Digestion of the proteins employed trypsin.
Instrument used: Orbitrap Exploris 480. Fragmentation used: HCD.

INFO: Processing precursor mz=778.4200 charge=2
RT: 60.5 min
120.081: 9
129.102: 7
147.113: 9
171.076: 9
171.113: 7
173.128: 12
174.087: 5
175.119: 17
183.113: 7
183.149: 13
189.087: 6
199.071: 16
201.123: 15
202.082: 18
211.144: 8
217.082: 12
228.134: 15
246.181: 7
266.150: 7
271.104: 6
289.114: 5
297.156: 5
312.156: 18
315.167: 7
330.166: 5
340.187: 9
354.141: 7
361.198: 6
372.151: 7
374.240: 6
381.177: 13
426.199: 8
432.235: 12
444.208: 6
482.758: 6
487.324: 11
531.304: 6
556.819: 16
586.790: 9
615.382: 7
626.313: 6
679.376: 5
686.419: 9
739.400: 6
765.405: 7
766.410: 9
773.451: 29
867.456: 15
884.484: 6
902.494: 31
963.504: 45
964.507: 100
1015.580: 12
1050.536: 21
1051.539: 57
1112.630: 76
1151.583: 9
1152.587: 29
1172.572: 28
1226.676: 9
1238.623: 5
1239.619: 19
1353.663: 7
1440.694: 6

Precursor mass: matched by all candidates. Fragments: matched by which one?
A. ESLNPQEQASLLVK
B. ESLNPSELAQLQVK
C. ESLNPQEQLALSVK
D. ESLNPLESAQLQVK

D; ESLNPLESAQLQVK. The counts of b and y ions that match are 9 for A, 13 for B, 9 for C and 15 for D.

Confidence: firm, 99%
Fragment ions: [(1112.630, "y10"), (902.494, "y8"), (773.451, "y7"), (312.156, "b3-H2O"), (556.819, "y10^2"), (199.071, "b2-H2O"), (1015.580, "y9"), (217.082, "b2"), (487.324, "y4"), (686.419, "y6"), (1226.676, "y11"), (340.187, "internal-PLE"), (147.113, "y1"), (426.199, "b4-H2O"), (129.102, "y1-H2O"), (315.167, "internal-SLN"), (615.382, "y5"), (246.181, "y2"), (626.313, "internal-PLESAQ"), (189.087, "a2"), (374.240, "y3"), (884.484, "y8-H2O"), (444.208, "b4"), (330.166, "b3"), (297.156, "internal-SLN-H2O")]